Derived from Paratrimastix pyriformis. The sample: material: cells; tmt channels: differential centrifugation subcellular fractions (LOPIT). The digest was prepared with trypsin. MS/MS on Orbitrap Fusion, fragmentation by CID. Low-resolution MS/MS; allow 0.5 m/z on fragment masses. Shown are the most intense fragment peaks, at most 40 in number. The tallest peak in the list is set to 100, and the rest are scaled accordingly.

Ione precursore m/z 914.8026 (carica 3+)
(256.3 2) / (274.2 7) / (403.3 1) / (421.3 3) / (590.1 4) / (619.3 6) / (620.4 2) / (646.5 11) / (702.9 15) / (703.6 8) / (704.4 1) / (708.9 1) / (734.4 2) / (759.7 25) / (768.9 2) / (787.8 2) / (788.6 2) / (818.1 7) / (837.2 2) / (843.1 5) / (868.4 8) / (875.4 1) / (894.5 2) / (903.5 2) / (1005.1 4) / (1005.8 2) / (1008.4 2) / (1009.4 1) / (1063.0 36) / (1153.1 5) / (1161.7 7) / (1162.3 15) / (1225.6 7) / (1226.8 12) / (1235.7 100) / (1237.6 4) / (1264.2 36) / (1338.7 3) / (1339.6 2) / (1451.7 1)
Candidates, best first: {"(tmt)-LK(tmt)DAYEIILGC(cam)NC(cam)DPTFGPT": "99%"}
Elemental formula: C116[13C]8H194N26[15N]2O37S2 | Calculated mass: 2741.3810 Da | Error: +1.8 ppm | Share of listed intensity explained: 38% | Bonds covered: 9 of 19 | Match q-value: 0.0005 | Neutral mass: 2741.386 Da | Order taken from the database: L1-E6, G10-C11, N12-C13, P15-T16, G18-T20
Interpreted peaks: {"b14++": 1063.0, "b9++": 759.7, "b8++": 702.9, "b7++": 646.5, "b11++": 868.4, "y11": 1225.6, "y3": 274.2, "y6": 619.3, "b6++": 590.1, "b13++": 1005.1, "y4": 421.3, "y12": 1338.7, "y9": 1008.4, "y12 13C": 1339.6, "y6 13C": 620.4, "y9 13C": 1009.4, "y13": 1451.7}